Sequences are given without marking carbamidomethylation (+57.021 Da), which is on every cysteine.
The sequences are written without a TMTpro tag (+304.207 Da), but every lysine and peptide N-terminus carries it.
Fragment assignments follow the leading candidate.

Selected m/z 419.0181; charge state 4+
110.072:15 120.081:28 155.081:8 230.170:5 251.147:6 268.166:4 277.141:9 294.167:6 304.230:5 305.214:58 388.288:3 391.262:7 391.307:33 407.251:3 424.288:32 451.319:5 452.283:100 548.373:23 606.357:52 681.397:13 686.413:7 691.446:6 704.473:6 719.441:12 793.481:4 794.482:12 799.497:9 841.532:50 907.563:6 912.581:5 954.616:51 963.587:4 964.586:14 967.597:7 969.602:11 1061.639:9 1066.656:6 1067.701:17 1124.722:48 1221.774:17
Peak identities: imm H 110.072, imm F 120.081, int(PG) 155.081, int(PGL) 268.166, int(HR) 294.167, whole tag 305.214, int(LHR) 407.251, a1 424.288, y1 451.319, b1 452.283, y2 548.373, b3 606.357, a4 691.446, y3 704.473, b4 719.441, y4 841.532, y5 954.616, y6 1067.701, y7 1124.722, y8 1221.774
Ranking:
* FPGLLHRPK - 99%
PTMs: only the fixed ones
Matched intensity: 76%
Bond coverage: 8 of 8
Protein: Lysophospholipase D GDPD1 isoform X1 (GDPD1, A0A9F5J074)
Species: Python bivittatus
Measured neutral mass: 1672.043 Da
Order not shown by the fragments: none

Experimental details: In terms of species, the sample is from Python bivittatus. Conditions of this sample: material: heart ventricle tissue; mixed: pooled feeding timepoints (TMT multiplex). The enzyme used for digestion was trypsin. Instrument | Q Exactive HF-X. Where isotope peaks gave a fragment's charge, it was converted to its singly charged m/z.